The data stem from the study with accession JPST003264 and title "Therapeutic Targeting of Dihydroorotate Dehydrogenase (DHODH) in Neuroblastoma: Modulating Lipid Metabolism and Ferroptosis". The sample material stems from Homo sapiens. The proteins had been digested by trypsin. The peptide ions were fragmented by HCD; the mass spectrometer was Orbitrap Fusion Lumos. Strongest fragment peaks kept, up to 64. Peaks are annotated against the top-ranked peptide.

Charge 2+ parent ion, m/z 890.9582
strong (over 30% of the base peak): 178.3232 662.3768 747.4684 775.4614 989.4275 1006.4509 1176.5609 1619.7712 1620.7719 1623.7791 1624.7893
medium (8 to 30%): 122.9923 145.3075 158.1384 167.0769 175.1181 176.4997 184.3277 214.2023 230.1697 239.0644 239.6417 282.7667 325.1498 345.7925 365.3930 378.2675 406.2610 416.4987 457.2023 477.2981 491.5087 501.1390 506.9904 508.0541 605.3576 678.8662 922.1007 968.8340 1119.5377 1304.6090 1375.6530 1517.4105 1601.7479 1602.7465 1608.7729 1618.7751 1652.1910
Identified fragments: 175.1181 is y1, 1006.4509 is y10, 1119.5377 is y11, 1176.5609 is y12, 1304.6090 is y13, 1375.6530 is y14, 406.2610 is b1, 477.2981 is b2, 605.3576 is b3, 662.3768 is b4, 775.4614 is b5, 989.4275 is y10-NH3, 378.2675 is a1, 747.4684 is a5, 457.2023 is int. PGTSN
Sequence: (tmtpro)-TAQGLPGTSNSNSSR (0.90)
Modified residues: a TMTpro tag on the N-terminus | Elemental formula: C65[13C]7H122N22[15N]2O28 | Theoretical neutral mass: 1779.9036 Da | Share of listed intensity explained: 42% | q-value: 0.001 | Source protein: Ubiquitin carboxyl-terminal hydrolase 36 (USP36, Q9P275) | Residues: 549-563 | Protein's organism: Homo sapiens | Measured neutral mass: 1779.902 Da | Order not shown by the fragments: P6-S14